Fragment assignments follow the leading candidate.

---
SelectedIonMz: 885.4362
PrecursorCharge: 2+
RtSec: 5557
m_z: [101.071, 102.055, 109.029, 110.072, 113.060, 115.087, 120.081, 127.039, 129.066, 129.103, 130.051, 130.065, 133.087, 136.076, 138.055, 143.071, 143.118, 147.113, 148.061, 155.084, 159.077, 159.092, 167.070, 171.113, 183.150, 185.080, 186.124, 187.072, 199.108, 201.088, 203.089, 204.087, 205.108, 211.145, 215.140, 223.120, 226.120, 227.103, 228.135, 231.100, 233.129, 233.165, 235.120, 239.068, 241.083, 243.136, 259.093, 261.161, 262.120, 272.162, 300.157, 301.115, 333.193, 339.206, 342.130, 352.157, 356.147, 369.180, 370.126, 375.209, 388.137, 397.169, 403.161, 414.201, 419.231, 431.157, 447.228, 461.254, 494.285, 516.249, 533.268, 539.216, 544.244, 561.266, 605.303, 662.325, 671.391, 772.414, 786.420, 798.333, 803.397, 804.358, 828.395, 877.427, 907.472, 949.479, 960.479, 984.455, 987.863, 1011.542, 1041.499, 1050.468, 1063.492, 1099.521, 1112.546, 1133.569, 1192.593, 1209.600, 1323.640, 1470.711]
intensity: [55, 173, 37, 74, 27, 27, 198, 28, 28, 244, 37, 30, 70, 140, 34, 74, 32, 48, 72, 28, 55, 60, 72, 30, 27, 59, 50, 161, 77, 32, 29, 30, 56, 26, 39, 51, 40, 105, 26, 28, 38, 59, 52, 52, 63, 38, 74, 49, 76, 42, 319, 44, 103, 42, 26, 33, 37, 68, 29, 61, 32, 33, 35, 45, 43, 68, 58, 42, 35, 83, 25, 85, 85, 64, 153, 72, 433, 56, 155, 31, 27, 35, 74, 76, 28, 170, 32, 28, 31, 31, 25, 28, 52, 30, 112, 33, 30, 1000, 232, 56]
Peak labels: y9 at 1209.600; y5 at 671.391; b3 at 300.157; y1-H2O at 129.103; y10 at 1323.640; imm(F) at 120.081; imm(E) at 102.055; y7 at 949.479; b2 at 187.072; y6 at 786.420; y9++ at 605.303; imm(Y) at 136.076; y8 at 1112.546; y2 at 333.193; b5-NH3 at 544.244; internal-PYYD at 539.216; internal-FN at 262.120; y10++ at 662.325; b5 at 561.266; imm(W) at 159.092; internal-LF-CO at 233.165; b4 at 447.228; y11 at 1470.711; imm(Q) at 101.071; a2 at 159.077; internal-LF at 261.161; y1 at 147.113; a4 at 419.231; internal-PLQ at 339.206; a3 at 272.162; y3 at 461.254; internal-EL-CO at 215.140; internal-EL at 243.136; b7-NH3 at 804.358; b8 at 984.455; internal-PL-CO at 183.150; internal-PL at 211.145
Best candidate: GELFNPYYDPLQWK
Certainty: secure
Mods: none
Calculated monoisotopic mass: 1768.8461 Da
Precursor mass error: +6.6 ppm
Share of listed intensity explained: 63%
Bonds covered: 11 of 13
Protein match: Secretogranin-1 (CHGB, P05060)
Location: 519-532
Order not fixed by the main ion series: G1-E2, P10-L11

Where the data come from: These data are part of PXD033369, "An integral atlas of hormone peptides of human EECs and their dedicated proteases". The biological material was derived from Homo sapiens. Digestion protocol: none (no protease). For these measurements the instrument was Orbitrap Exploris 480.